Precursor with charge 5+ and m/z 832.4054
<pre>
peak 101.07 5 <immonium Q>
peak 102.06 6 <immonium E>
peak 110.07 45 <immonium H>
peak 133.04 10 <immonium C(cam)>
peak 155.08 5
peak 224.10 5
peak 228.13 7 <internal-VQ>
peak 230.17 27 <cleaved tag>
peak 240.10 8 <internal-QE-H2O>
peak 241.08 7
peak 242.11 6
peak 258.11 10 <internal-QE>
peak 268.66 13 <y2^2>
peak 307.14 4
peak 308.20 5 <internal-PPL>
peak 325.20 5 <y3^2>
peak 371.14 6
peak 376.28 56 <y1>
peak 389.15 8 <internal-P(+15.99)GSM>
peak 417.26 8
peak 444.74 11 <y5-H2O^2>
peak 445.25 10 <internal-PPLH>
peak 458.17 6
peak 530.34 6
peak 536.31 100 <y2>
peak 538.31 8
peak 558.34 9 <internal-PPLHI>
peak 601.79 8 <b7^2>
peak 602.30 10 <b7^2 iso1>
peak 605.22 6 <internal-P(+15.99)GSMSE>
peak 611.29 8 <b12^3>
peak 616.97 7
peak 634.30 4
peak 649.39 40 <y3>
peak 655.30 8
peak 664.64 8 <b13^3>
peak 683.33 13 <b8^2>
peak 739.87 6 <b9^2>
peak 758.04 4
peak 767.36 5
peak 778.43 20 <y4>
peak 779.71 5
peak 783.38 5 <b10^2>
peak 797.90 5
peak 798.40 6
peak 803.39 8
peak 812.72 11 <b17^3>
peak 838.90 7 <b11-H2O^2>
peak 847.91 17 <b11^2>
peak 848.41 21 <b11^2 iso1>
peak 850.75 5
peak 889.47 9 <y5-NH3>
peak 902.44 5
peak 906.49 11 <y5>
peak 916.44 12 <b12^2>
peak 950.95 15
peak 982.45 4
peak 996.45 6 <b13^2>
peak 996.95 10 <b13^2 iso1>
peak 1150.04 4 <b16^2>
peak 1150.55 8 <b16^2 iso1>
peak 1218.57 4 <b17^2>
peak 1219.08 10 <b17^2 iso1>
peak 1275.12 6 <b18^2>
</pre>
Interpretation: (+229.16)-RESEK(+100.02)ENYLSEHC(+57.02)PPLHIP(+15.99)GSMSEVQELC(+57.02)K(+229.16)
Chance of being right: 65%
Other possibilities: (+229.16)-RESEK(+100.02)ENYLSEHC(+57.02)PPLHIPGSM(+15.99)SEVQELC(+57.02)K(+229.16) (25%)
Protein match: Troponin I, fast skeletal muscle (Tnni2, P13412)
Species: Mus musculus

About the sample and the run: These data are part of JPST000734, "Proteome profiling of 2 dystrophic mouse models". Taxon: Mus musculus. Conditions of this sample: strain: C57BL/6 background; material: tibialis anterior muscle; health: mixed: healthy and Duchenne muscular dystrophy models; multiplexed genotypes: wild type, mdx, mdx52 (3 mice each); fraction: IEF fraction 55. Protein digestion was performed with trypsin. The spectra come from Q Exactive, and fragmentation was by HCD.